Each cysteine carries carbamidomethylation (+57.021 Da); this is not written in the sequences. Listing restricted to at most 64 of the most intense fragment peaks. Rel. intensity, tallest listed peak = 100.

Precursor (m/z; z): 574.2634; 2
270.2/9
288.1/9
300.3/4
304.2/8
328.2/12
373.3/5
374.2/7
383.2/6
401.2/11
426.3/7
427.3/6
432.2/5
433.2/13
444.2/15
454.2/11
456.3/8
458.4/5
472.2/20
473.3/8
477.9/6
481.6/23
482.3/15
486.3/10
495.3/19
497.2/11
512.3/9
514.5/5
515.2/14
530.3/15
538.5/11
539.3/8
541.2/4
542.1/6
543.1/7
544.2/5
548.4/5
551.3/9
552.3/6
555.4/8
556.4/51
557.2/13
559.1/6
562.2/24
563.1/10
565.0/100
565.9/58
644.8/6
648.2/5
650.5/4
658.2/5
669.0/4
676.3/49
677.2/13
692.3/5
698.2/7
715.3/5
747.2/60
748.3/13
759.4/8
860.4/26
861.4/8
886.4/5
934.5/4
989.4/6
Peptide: ASELANEEER
Confidence: confident
Other candidates: nothing close
Modified residues: none | Molecular formula: C45H74N14O21 | Calculated monoisotopic mass: 1146.5153 Da | Precursor error: -2.7 ppm | Matched intensity: 56% | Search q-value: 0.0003 | Measured neutral mass: 1146.512 Da | Stretches of unproven order: A1-S2, E9-R10
Peak assignments: 270.2 = b3-H2O, 288.1 = b3, 304.2 = y2, 373.3 = a4, 374.2 = y6++, 383.2 = b4-H2O, 401.2 = b4, 433.2 = y3, 444.2 = a5, 454.2 = b5-H2O, 472.2 = b5, 473.3 = b5 iso1, 486.3 = y8-H2O++, 495.3 = y8++, 562.2 = y4, 563.1 = y4 iso1, 565.0 = p-H2O++, 658.2 = y5-H2O, 676.3 = y5, 677.2 = y5 iso1, 698.2 = b7-NH3, 715.3 = b7, 747.2 = y6, 748.3 = y6 iso1, 860.4 = y7, 861.4 = y7 iso1, 989.4 = y8

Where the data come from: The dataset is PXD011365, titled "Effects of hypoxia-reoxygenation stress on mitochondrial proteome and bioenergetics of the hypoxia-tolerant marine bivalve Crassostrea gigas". The specimen is from Magallana gigas. The sample: material: gill mitochondria; extract: phosphoprotein-enriched mitochondrial proteins. The proteins were cleaved with trypsin. These are CID spectra. Fragments were measured at unit resolution, so match them within 0.5 m/z.